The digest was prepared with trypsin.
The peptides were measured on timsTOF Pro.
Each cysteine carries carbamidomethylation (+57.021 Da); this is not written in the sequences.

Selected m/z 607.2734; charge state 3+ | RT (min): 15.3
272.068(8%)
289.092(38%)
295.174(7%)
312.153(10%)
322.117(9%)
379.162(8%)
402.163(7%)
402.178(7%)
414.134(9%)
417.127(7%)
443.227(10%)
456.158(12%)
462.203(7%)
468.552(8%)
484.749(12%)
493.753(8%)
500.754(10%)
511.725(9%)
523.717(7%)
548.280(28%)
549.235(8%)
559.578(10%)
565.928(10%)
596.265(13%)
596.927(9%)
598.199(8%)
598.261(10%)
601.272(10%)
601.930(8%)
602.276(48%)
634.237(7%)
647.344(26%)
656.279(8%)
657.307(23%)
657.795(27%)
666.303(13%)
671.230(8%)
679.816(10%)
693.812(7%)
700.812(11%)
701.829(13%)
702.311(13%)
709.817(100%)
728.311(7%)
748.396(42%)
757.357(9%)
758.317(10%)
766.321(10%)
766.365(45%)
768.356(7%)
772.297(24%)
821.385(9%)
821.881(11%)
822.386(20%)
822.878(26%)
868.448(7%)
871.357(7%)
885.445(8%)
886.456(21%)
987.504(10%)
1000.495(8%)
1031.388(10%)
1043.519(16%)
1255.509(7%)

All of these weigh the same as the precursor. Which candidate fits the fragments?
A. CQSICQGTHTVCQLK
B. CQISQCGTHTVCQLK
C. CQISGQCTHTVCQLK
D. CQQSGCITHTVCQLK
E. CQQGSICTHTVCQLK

(B)

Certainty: 0.99
Ions assigned: {"272.068": "b2-NH3+", "289.092": "b2+", "402.178": "b3+", "443.227": "y7++", "456.158": "internal-CGTH", "484.749": "y8-H2O++", "493.753": "y8++", "548.280": "y4+", "601.272": "p-H2O+++", "602.276": "y10++", "647.344": "y5+", "657.307": "y11-H2O++", "657.795": "y11-NH3++", "666.303": "y11++", "700.812": "y12-H2O++", "709.817": "y12++", "748.396": "y6+", "757.357": "y13-H2O++", "766.365": "y13++", "772.297": "b13-NH3++", "821.385": "y14-H2O++", "821.881": "y14-NH3++", "822.386": "y14-NH3++ 13C", "885.445": "y7+", "1043.519": "y9+", "1255.509": "b11-NH3+"}